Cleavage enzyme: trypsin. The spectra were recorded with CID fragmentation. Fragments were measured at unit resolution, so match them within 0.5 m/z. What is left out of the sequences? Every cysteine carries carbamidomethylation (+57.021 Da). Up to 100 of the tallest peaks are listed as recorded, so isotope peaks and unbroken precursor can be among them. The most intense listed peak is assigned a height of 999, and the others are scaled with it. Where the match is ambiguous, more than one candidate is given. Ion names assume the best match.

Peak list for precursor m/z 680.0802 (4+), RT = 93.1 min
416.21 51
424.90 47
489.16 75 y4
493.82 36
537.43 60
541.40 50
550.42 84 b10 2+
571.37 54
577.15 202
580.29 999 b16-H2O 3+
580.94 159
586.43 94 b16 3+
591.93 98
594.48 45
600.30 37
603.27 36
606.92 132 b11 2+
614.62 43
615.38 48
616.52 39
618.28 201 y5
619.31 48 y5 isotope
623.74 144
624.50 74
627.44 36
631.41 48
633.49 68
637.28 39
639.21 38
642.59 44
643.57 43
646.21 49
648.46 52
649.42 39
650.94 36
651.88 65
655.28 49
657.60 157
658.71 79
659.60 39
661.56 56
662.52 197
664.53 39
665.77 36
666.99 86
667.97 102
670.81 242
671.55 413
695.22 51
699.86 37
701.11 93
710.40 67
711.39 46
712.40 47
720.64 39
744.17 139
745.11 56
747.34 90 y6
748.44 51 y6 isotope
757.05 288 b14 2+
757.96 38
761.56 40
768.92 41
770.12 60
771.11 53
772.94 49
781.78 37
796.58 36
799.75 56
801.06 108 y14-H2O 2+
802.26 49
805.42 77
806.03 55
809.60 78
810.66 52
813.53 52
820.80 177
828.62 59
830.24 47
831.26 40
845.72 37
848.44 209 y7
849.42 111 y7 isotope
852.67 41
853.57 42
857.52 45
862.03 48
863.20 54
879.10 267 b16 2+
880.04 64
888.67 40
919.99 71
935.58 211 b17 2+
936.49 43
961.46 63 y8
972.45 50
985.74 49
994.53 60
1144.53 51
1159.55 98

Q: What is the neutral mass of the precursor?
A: Result 2716.292 Da; calc: (m/z − 1.00728) × 4.

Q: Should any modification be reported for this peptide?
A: No, nothing to report.

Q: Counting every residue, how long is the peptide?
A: Its length is 24 residues.

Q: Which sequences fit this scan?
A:
  KKSDDNNPSLIGENPFLTEENAER | very high, 99%

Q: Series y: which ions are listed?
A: y4, y5, y6, y7 and y8.

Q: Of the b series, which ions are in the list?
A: b10, b11, b14, b16 and b17.

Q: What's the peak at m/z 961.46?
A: The signal at m/z 961.46 corresponds to y8, namely the last 8 residues (LTEENAER), charge 1+.

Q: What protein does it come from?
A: Chaperone activity of bc1 complex-like, mitochondrial (CGI_10013295, K1Q3G8), residues 265 to 288 (shared; other genes: 3).